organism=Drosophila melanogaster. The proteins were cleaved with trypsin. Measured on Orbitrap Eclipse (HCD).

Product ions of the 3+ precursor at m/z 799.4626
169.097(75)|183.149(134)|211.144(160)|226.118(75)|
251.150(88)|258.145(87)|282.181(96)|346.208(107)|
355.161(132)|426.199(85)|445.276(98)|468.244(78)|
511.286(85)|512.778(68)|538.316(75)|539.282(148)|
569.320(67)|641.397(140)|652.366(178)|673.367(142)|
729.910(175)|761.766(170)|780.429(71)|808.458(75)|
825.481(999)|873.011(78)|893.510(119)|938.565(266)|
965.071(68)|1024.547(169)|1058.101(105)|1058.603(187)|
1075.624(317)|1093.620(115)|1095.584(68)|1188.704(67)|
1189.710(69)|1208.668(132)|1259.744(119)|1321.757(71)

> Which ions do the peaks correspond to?
- 346.208: y3
- 445.276: y4
- 641.397: y6
- 825.481: y8
- 938.565: y9
- 1075.624: y10
- 538.316: y10++
- 1188.704: y11
- 1259.744: y12
- 873.011: y16++
- 965.071: y18++
- 1058.101: y20++
- 1093.620: y21++
- 761.766: y22+++
- 211.144: b2
- 282.181: b3
- 468.244: b5
- 539.282: b6
- 652.366: b7
- 893.510: b9
- 1024.547: b10
- 1208.668: b12
- 1321.757: b13
- 729.910: b14++
- 258.145: y2-NH3
- 808.458: y8-NH3
- 1058.603: y10-NH3
- 183.149: a2
- 511.286: a6
- 169.097: int. PA
- 226.118: int. PAG
- 251.150: int. IH
- 355.161: int. PAGE
- 426.199: int. PAGEA
- 1189.710: y11 isotope

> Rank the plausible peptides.
LPAGEALLQMIAIHLPSPVVAQK
Confidence: high
Alternatives: PLAGEALLQMIAIHLPSPVVAQK (very low)